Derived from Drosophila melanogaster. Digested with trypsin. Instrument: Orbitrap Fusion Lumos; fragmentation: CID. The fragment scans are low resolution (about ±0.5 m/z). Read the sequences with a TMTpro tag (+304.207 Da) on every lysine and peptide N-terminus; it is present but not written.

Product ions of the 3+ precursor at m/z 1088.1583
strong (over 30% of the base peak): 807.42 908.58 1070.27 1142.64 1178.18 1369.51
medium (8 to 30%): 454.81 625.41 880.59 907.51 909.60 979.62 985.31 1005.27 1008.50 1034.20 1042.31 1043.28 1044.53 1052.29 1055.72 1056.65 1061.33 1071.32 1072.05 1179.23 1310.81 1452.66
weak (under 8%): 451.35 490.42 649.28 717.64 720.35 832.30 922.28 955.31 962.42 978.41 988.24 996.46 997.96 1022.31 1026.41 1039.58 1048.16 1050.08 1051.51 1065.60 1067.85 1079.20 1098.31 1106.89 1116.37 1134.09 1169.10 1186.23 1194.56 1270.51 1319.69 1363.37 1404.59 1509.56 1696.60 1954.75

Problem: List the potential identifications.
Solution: MEDAEQADEEDEEEEEAAPSVSSK [99%]

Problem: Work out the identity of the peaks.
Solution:
  908.58 y6
  1178.18 b18++
  1142.64 b17++
  979.62 y7
  625.41 y3
  909.60 y6 isotope
  1310.81 b21-H2O++
  454.81 y6++
  880.59 b5
  1008.50 b6
  1452.66 b10
  1042.31 b15++
  1270.51 b20++
  1106.89 b16++
  1194.56 b8
  1363.37 b22++
  451.35 y1
  1169.10 b18-H2O++
  1319.69 b21++
  1051.51 a7
  1954.75 b14
  1696.60 b12
  490.42 y7++

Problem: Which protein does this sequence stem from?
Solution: DNA topoisomerase 2 (Top2, P15348), residues 1078 to 1101.

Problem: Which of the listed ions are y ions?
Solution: y1, y3, y6 and y7.

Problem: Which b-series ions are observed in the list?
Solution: b5, b6, b8, b10, b12, b14, b15, b16, b17, b18, b20, b21 and b22.

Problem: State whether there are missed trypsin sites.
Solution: Missed sites: 0.